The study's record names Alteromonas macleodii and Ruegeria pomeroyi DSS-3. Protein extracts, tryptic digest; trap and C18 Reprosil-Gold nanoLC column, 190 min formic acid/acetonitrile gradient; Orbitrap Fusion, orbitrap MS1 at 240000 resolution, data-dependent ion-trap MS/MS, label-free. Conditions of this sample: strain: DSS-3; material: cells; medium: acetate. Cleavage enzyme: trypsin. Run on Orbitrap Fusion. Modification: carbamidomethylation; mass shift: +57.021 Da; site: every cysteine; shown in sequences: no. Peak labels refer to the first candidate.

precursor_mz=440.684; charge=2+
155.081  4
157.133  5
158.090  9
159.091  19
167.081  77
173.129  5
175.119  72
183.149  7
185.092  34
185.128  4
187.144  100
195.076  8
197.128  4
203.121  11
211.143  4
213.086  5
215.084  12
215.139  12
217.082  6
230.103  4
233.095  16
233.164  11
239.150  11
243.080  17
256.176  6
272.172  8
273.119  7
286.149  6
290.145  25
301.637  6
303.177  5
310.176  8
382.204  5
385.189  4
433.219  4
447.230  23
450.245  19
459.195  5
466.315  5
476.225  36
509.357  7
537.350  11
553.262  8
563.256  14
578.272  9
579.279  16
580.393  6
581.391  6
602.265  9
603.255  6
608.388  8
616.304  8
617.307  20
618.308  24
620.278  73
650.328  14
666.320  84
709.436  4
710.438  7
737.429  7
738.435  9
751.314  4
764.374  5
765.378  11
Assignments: y1-NH3 158.090, immonium W 159.091, y1 175.119, a2 233.095, b2-H2O 243.080, y2-NH3 273.119, y2 290.145, y5-H2O²⁺ 301.637, y3-NH3 459.195, y3 476.225, y4 563.256, y5-H2O 602.265, y5-NH3 603.255, y5 620.278, y6 751.314
Matches: {"EMGSWDR": "99%"}
PTMs: none | Formula: C36H53N11O13S | Calculated monoisotopic mass: 879.3545 Da | Bond coverage: 6 of 6